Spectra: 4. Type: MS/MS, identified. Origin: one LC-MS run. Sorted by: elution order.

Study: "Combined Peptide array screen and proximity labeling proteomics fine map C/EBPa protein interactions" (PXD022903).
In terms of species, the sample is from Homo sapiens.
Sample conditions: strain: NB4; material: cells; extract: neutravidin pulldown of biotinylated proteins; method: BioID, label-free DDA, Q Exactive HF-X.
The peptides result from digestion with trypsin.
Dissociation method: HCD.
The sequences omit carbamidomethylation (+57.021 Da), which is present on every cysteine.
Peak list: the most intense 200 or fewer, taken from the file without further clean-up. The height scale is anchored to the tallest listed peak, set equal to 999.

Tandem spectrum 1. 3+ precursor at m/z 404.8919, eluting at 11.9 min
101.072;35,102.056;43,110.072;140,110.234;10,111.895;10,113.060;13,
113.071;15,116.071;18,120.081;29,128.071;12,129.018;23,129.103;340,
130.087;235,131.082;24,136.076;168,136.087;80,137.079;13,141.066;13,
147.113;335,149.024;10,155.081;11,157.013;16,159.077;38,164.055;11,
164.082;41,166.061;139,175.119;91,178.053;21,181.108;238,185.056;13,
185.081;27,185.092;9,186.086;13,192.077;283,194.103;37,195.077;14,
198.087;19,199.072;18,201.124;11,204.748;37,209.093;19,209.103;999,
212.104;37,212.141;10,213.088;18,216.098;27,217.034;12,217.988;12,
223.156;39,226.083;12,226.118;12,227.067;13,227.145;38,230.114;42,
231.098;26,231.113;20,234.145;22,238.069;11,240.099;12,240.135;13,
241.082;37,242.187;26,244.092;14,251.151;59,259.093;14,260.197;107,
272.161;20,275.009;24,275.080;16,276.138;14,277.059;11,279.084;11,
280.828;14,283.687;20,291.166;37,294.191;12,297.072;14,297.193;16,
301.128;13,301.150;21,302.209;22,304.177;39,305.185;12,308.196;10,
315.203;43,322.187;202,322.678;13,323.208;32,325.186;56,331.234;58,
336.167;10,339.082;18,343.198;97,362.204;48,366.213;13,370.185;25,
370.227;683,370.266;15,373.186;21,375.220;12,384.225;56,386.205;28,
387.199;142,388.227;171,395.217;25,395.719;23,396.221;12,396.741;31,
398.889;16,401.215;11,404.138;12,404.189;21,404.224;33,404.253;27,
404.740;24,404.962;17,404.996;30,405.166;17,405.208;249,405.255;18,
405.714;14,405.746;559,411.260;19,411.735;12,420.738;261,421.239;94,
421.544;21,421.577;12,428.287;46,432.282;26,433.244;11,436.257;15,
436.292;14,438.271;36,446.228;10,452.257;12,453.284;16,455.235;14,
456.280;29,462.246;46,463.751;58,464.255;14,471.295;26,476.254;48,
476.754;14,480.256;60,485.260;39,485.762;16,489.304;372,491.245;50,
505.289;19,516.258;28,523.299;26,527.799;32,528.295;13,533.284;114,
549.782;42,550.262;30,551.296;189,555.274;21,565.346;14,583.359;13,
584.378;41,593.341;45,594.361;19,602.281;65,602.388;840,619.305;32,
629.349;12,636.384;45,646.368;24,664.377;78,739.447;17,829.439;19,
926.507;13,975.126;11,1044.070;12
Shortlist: {"GTKPPLQEAGSK": "probable, 90%"}
Labelled peaks: 129.10 is y1-H2O+ | 147.11 is y1+ | 130.09 is y1-NH3+ | 602.28 is y6-NH3+ | 463.75 is y9++ | 384.23 is b4+ | 491.25 is y5+ | 362.20 is y4+ | 102.06 is imm E | 159.08 is b2+ | 291.17 is y3+ | 101.07 is imm Q | 527.80 is y10++ | 619.31 is y6+ | 131.08 is a2+ | 234.15 is y2+ | 301.15 is y6-H2O++ | 829.44 is y8+ | 594.36 is b6+ | 398.89 is p-H2O+++ | 455.24 is y9-NH3++ | 464.26 is y9++ 13C | 366.21 is b4-H2O+ | 141.07 is b2-H2O+
Likely interfering peptide: AHLGTALK, 2+, precursor 405.75. Ions: 209.10 is b2+ | 260.20 is y2+ | 322.19 is b3+ | 331.23 is y3+ | 432.28 is y4+ | 480.26 is b5+ | 489.30 is y5+ | 551.30 is b6+ | 602.39 is y6+ | 664.38 is b7+ | 739.45 is y7+

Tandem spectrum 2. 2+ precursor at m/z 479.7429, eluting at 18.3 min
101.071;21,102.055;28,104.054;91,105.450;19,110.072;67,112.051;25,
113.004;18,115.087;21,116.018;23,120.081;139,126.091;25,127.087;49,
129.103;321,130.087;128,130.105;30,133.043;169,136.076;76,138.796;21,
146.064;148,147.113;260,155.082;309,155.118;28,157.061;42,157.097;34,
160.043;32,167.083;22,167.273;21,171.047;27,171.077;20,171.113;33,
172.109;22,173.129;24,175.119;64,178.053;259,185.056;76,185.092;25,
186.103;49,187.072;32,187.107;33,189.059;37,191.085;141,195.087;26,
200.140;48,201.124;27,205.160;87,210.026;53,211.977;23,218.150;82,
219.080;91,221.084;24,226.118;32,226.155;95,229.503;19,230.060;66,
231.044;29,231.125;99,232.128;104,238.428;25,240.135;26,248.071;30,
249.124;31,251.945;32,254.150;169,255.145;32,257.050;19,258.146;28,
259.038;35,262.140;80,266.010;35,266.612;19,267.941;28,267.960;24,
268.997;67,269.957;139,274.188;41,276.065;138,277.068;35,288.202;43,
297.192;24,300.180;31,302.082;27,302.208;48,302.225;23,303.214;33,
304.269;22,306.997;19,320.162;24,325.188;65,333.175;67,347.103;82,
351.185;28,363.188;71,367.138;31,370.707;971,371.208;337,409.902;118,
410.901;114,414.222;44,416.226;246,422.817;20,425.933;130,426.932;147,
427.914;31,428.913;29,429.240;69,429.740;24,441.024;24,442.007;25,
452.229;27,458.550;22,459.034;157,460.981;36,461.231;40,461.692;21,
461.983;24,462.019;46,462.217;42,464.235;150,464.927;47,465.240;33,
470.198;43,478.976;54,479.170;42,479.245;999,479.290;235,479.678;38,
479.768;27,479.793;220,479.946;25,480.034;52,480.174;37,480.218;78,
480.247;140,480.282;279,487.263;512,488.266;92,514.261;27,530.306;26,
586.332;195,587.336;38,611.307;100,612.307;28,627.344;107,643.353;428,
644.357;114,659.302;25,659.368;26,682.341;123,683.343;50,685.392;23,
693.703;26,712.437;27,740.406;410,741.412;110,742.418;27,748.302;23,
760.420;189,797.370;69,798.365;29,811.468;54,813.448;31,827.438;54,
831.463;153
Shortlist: {"MSPGVAGSPR": "confident, 99%"}
Labelled peaks: 370.71 is y8++ | 487.26 is y5+ | 643.35 is y7+ | 740.41 is y8+ | 371.21 is y8++ 13C | 416.23 is y4+ | 586.33 is y6+ | 254.15 is int(PGV) | 191.09 is a2+ | 644.36 is y7+ 13C | 741.41 is y8+ 13C | 488.27 is y5+ 13C | 104.05 is imm M | 219.08 is b2+ | 325.19 is int(PGVA) | 175.12 is y1+ | 827.44 is y9+ | 414.22 is y9++ | 587.34 is y6+ 13C | 255.15 is y2-NH3+ | 742.42 is y8+ 13C2

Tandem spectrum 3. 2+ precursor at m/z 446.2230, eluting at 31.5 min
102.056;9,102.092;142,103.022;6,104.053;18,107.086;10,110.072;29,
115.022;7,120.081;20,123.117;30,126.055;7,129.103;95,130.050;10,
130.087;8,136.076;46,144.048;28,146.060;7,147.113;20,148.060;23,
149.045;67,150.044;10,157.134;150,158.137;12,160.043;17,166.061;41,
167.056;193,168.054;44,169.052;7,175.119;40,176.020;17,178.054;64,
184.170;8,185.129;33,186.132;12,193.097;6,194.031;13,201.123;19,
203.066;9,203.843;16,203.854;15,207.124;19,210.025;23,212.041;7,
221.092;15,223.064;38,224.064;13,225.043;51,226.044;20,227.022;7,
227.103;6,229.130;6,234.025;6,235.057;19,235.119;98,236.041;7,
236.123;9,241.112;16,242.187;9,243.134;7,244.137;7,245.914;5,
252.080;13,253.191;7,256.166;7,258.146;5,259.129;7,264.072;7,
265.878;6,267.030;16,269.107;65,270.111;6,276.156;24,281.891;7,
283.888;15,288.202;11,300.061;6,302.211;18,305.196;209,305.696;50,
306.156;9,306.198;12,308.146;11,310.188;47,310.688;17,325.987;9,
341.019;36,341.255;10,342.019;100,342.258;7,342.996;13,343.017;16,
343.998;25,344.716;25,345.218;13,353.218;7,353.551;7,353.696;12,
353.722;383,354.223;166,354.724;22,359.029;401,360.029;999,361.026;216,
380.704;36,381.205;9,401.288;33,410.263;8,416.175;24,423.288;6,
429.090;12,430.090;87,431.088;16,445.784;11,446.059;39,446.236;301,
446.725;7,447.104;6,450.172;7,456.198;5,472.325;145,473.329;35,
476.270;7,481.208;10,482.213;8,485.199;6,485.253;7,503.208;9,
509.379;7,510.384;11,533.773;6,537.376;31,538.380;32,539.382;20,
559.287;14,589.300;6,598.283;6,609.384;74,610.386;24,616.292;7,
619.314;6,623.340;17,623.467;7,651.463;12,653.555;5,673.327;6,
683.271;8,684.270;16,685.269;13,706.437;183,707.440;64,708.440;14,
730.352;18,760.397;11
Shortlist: {"MHFSLKE": "probable, 90%"}
Labelled peaks: 269.11 is b2+ | 380.70 is y6++ | 110.07 is imm H | 276.16 is y2+ | 416.18 is b3+ | 148.06 is y1+ | 120.08 is imm F | 104.05 is imm M | 623.34 is y5+ | 241.11 is a2+ | 760.40 is y6+ | 130.05 is y1-H2O+ | 102.06 is imm E | 381.21 is y6++ 13C | 503.21 is b4+ | 259.13 is y2-NH3+ | 476.27 is y4+ | 616.29 is b5+ | 270.11 is b2+ 13C | 485.20 is b4-H2O+ | 598.28 is b5-H2O+ | 258.15 is y2-H2O+

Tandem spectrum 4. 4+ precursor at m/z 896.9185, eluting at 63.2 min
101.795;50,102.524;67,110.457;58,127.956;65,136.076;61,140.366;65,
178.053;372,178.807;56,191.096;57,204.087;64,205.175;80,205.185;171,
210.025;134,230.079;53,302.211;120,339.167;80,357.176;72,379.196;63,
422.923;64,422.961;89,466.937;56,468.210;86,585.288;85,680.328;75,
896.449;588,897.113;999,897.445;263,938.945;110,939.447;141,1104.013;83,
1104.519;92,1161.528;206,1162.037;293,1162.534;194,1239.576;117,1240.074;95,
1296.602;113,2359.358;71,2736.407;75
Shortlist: {"EVQEVSASYNGVDGCLSSTLEHQVASHHQSSNK": "probable, 90%"}
Labelled peaks: 1162.04 is y21++ 13C | 1161.53 is y21++ | 1162.53 is y21++ 13C2 | 939.45 is y17++ 13C | 1239.58 is y23++ | 1296.60 is y24++ | 938.95 is y17++ | 1240.07 is y23++ 13C | 1104.52 is y20++ 13C | 468.21 is b4-H2O+ | 585.29 is b5+ | 1104.01 is y20++ | 339.17 is b3-H2O+ | 680.33 is y12++ | 357.18 is b3+ | 136.08 is imm Y